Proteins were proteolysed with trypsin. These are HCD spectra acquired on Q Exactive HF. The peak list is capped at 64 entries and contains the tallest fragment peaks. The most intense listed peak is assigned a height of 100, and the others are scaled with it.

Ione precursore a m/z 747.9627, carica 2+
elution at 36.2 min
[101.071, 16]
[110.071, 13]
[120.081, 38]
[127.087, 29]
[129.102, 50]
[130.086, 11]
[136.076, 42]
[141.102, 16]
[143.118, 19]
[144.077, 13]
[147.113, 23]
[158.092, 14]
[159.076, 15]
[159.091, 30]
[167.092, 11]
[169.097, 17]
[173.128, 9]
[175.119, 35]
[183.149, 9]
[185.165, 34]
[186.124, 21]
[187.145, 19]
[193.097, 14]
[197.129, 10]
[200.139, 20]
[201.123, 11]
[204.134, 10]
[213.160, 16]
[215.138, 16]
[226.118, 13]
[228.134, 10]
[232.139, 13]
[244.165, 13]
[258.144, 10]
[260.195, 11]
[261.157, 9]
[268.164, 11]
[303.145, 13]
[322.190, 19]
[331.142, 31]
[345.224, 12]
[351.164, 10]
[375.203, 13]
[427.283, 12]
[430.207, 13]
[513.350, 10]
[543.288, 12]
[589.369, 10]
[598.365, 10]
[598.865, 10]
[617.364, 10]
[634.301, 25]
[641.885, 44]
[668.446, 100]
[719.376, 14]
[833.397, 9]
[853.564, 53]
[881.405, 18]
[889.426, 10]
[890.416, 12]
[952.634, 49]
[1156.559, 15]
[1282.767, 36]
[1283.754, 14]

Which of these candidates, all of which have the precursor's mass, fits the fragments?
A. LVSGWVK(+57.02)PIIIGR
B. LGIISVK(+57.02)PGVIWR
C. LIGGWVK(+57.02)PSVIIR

Answer: A
Ion types: b and y; matched: 12 for A, 1 for B and 1 for C.

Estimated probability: 90%
Peak assignments: 175.119 = y1 | 232.139 = y2 | 345.224 = y3 | 668.446 = y6 | 853.564 = y7 | 427.283 = y7^2 | 952.634 = y8 | 598.365 = y10^2 | 1282.767 = y11 | 641.885 = y11^2 | 213.160 = b2 | 543.288 = b5 | 158.092 = y1-NH3 | 185.165 = a2 | 331.142 = int. SGW | 430.207 = int. VSGW | 159.091 = W immonium | 598.865 = y10^2+i